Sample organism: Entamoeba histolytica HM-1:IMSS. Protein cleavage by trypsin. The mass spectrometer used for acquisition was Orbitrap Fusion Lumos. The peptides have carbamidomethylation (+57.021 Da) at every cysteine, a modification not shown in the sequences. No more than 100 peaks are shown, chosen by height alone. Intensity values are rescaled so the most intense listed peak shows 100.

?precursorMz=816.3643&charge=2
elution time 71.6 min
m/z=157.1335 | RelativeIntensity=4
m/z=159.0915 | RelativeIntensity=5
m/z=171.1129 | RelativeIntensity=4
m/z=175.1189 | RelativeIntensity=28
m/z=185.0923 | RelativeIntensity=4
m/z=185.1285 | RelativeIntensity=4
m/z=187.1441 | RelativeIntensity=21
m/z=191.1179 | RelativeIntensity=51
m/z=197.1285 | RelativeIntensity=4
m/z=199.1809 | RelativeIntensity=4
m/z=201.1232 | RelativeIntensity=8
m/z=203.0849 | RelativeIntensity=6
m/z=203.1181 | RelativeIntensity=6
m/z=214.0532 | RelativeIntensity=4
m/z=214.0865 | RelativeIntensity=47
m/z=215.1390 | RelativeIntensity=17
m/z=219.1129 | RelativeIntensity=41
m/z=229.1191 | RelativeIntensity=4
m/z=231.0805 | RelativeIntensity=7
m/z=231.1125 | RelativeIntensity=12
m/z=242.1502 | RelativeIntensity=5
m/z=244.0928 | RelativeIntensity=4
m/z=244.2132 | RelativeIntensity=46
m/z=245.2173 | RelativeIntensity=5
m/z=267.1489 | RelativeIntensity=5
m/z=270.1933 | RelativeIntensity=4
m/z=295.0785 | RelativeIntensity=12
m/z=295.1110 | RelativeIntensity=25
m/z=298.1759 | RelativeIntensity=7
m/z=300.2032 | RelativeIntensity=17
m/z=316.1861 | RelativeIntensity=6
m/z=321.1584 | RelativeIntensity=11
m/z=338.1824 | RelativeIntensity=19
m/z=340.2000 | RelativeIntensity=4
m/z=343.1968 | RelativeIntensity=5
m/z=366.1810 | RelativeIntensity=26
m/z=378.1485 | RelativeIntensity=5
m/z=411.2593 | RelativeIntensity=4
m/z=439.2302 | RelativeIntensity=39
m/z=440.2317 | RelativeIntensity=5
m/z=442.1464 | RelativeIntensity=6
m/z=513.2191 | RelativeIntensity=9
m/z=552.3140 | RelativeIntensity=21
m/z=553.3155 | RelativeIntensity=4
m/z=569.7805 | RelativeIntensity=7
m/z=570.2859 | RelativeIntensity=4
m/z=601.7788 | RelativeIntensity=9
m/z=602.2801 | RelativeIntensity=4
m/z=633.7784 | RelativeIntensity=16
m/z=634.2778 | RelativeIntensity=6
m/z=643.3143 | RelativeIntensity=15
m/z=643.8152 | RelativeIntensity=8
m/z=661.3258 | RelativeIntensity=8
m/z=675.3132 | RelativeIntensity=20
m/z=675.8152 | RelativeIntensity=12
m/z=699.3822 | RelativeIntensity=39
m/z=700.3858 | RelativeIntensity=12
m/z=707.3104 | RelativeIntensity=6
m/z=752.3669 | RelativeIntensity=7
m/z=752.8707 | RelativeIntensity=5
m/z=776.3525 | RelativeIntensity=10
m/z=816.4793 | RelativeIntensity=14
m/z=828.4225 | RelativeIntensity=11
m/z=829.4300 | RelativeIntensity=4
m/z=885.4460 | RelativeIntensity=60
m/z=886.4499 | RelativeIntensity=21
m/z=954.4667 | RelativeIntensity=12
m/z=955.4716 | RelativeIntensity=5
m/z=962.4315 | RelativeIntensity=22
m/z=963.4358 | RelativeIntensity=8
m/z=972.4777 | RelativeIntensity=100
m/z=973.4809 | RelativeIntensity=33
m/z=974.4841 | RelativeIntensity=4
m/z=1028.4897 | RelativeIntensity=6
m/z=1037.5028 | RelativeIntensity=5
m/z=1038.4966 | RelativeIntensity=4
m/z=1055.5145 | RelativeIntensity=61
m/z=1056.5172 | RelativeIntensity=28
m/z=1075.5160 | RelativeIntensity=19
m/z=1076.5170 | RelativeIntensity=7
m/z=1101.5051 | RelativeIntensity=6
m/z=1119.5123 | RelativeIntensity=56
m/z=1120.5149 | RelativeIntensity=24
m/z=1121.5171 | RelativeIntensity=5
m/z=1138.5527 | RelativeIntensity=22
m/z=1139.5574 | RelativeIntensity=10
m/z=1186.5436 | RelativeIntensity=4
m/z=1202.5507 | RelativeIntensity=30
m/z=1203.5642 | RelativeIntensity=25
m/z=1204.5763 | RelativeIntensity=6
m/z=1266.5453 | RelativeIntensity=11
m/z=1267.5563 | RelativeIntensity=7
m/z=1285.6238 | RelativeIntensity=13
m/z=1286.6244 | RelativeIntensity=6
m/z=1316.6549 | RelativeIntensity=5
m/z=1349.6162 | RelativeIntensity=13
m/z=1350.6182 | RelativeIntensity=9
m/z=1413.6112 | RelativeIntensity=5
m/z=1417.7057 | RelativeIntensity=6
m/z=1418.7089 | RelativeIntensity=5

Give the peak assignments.
y1 = 175.1189 | LT-CO internal = 187.1441 | a2 = 191.1179 | LT-H2O internal = 197.1285 | LT internal = 215.1390 | b2 = 219.1129 | M[+15.9949]M[+15.9949] internal = 295.0785 | FM[+15.9949] internal = 295.1110 | y2-NH3 = 321.1584 | y2 = 338.1824 | b3 = 366.1810 | y3 = 439.2302 | y3 13C = 440.2317 | FM[+15.9949]M[+15.9949] internal = 442.1464 | b4 = 513.2191 | y4 = 552.3140 | y4 13C = 553.3155 | y10-CH4SO^2 = 601.7788 | y10-CH4SO^2 13C = 602.2801 | y10^2 = 633.7784 | y10^2 13C = 634.2778 | y11-CH4SO^2 = 675.3132 | y11-CH4SO^2 13C = 675.8152 | y5 = 699.3822 | y5 13C = 700.3858 | y11^2 = 707.3104 | y6 = 828.4225 | y6 13C = 829.4300 | y7 = 885.4460 | y7 13C = 886.4499 | y8-H2O = 954.4667 | y8-H2O 13C = 955.4716 | y8 = 972.4777 | y8 13C = 973.4809 | y8 13C2 = 974.4841 | y9-CH4SO = 1055.5145 | y9-CH4SO 13C = 1056.5172 | y9-H2O = 1101.5051 | y9 = 1119.5123 | y9 13C = 1120.5149 | y9 13C2 = 1121.5171 | y10-CH4SO = 1202.5507 | y10-CH4SO 13C = 1203.5642 | y10-CH4SO 13C2 = 1204.5763 | y10 = 1266.5453 | y10 13C = 1267.5563 | y11-CH4SO = 1349.6162 | y11-CH4SO 13C = 1350.6182 | y11 = 1413.6112

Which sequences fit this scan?
1. AFFM[+15.9949]M[+15.9949]SGEFLTYR - confident, 99%

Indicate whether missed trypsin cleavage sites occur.
None present.

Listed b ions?
b2, b3 and b4.

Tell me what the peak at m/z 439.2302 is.
Peak at m/z 439.2302, assigned y3: the last 3 residues (TYR), charge 1+.

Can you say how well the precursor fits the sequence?
Calculated m/z 816.3653 implies an error of -1.2 ppm.